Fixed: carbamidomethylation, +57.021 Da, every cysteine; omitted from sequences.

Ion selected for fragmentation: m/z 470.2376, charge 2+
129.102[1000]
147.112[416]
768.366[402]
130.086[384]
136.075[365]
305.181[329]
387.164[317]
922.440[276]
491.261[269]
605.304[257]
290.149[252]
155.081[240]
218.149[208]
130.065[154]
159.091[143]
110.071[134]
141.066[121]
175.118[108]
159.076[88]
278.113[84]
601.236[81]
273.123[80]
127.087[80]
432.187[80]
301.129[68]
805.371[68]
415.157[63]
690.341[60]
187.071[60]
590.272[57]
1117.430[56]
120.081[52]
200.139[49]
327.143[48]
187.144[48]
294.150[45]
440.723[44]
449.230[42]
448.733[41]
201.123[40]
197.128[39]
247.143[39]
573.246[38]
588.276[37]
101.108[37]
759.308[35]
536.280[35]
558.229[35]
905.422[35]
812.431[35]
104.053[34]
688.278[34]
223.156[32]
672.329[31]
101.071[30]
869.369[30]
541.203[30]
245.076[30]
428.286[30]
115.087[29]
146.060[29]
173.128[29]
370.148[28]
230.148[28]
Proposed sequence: (carb)-KYNWSAK
Probability: 80%
Runners-up: K(carb)YNWSAK (10%)
Protein match: Large ribosomal subunit protein eL37 (RPL37, P61927) | Observed mass: 938.461 Da
Ions assigned under the best match: [(101.108, "immonium K"), (129.102, "y1-H2O"), (130.086, "y1-NH3"), (136.075, "immonium Y"), (147.112, "y1"), (159.091, "immonium W"), (200.139, "y2-H2O"), (201.123, "y2-NH3"), (218.149, "y2"), (294.150, "y5-H2O 2+"), (305.181, "y3"), (432.187, "b3-NH3"), (491.261, "y4"), (588.276, "y5-NH3"), (605.304, "y5"), (768.366, "y6")]

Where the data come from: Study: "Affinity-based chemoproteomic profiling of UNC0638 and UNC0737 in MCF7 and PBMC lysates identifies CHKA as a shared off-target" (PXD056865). Sample: Homo sapiens. The sample: strain: peripheral blood mononuclear cells; material: whole cell lysate; extract: affinity pull-down on immobilised UNC0965 (biotinylated UNC0638). Protease used: trypsin. Analysis was carried out on Q Exactive. Processing: isotope clusters collapsed and converted to charge 1; other peaks left as measured.